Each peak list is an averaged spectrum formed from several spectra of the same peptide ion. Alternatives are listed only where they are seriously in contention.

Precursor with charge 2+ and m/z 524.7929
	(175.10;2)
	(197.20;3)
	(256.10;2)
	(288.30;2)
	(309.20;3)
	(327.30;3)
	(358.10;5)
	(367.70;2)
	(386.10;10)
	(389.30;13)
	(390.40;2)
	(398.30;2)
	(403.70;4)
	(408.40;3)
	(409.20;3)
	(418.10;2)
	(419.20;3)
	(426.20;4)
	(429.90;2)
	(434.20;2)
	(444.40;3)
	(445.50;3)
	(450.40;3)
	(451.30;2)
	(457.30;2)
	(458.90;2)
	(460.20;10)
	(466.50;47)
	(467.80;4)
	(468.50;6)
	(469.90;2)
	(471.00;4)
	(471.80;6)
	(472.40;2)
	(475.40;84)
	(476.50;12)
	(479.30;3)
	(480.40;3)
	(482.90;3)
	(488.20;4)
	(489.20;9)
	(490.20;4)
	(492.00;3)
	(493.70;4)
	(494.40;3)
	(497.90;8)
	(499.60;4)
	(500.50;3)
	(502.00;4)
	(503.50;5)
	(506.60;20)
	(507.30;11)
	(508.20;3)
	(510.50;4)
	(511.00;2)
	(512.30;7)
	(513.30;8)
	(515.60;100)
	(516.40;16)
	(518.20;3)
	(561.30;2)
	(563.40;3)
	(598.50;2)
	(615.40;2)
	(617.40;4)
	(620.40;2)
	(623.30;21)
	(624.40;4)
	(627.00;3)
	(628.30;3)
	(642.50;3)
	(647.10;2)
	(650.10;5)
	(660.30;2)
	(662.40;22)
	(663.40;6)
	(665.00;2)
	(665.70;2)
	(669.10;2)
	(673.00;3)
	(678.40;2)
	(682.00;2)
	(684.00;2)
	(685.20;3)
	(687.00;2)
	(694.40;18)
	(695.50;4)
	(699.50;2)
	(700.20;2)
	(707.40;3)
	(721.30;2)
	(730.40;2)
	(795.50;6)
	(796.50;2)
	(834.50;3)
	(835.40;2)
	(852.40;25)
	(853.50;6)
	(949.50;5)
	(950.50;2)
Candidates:
1. VPGTAYATLR - 0.99
Modifications: none
Elemental formula: C47H77N13O14
Matched intensity: 53%
Bond coverage: 8 of 9
Source protein: Uncharacterized WD repeat-containing protein C17D11.08 (SPBC17D11.08, O74763)
Fragment ions: 175.10 = y1, 197.20 = b2, 389.30 = y3, 390.40 = y3 isotope, 426.20 = b5, 460.20 = y4, 466.50 = y9-H2O++, 475.40 = y9++, 515.60 = p-H2O++, 623.30 = y5, 624.40 = y5 isotope, 660.30 = b7, 694.40 = y6, 695.50 = y6 isotope, 795.50 = y7, 796.50 = y7 isotope, 834.50 = y8-H2O, 852.40 = y8, 853.50 = y8 isotope, 949.50 = y9, 950.50 = y9 isotope

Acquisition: The sample under study is from Schizosaccharomyces pombe. For these spectra the fragmentation method was CID. Fragment m/z values are accurate only to about 0.5.